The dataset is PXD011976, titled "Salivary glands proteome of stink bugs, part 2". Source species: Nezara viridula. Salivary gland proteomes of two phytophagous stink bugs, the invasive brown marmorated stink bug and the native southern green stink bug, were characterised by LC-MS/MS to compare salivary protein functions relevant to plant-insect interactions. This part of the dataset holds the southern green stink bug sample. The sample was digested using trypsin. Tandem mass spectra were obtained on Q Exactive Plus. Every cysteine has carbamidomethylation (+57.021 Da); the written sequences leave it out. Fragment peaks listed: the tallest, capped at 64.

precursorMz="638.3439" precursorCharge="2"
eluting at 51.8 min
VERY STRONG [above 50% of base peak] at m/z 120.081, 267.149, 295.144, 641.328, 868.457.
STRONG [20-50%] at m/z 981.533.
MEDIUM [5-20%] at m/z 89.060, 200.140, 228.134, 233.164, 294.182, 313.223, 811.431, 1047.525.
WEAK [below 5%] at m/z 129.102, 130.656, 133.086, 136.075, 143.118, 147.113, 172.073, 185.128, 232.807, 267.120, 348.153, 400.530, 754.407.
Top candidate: FFIGGIPSYFK (99%)
PTMs: none; Molecular formula: C66H90N12O14; Monoisotopic mass: 1274.6699 Da; Protein: Laminin subunit alpha (NEZAVI_LOCUS2891, A0A9P0GY12); Protein positions: 2847-2857; Precursor neutral mass: 1274.673 Da; Residues the ladder does not order: P7-Y9
Peak identities:
147.113: y1
294.182: y2
641.328: y5
754.407: y6
811.431: y7
868.457: y8
981.533: y9
295.144: b2
129.102: y1-H2O
267.149: a2
228.134: int IGG
348.153: int PSY
120.081: Imm-F
136.075: Imm-Y